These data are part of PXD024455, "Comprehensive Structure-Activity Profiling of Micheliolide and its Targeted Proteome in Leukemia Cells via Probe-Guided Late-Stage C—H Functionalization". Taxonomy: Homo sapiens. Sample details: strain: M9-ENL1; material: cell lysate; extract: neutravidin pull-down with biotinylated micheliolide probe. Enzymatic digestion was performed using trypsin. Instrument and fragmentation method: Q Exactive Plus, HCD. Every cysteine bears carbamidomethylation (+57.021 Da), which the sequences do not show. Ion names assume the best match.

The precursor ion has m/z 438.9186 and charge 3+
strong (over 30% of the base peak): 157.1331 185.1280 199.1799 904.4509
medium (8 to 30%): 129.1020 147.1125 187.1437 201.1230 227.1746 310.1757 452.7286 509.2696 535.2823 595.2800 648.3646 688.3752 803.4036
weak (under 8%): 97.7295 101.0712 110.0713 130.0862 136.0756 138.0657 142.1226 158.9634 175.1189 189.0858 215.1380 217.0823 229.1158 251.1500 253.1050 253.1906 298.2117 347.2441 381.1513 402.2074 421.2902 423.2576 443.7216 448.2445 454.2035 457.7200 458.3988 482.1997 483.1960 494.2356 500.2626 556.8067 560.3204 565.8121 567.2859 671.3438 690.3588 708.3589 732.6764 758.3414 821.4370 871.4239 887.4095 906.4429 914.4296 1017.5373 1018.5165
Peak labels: imm Q (101.0712), imm H (110.0713), y1-H2O (129.1020), y1-NH3 (130.0862), imm Y (136.0756), y1 (147.1125), a2 (157.1331), b2 (185.1280), internal LT-CO (187.1437), internal TD-CO (189.0858), internal LL-CO (199.1799), internal LT (215.1380), internal TD (217.0823), internal LL (227.1746), internal HL (251.1500), b3 (298.2117), y2 (310.1757), internal DQH (381.1513), y6 2+ (402.2074), y3 (423.2576), y7-H2O 2+ (443.7216), y7 2+ (452.7286), internal TDQH (482.1997), internal DQHL (494.2356), y8-H2O 2+ (500.2626), y8 2+ (509.2696), y9-H2O 2+ (556.8067), y4 (560.3204), y9 2+ (565.8121), y5-NH3 (671.3438), y5 (688.3752), y6 (803.4036), y7 (904.4509), y8 (1017.5373)
Hits:
* ALLLTDQHLYK	confident, 99%
Chemical formula: C61H99N15O17
Monoisotopic mass: 1313.7343 Da
Backbone bonds with an ion: 9 of 10
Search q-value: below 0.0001
From protein: Unconventional myosin-Ig (MYO1G, B0I1T2)
Location: 888-898
Precursor neutral mass: 1313.734 Da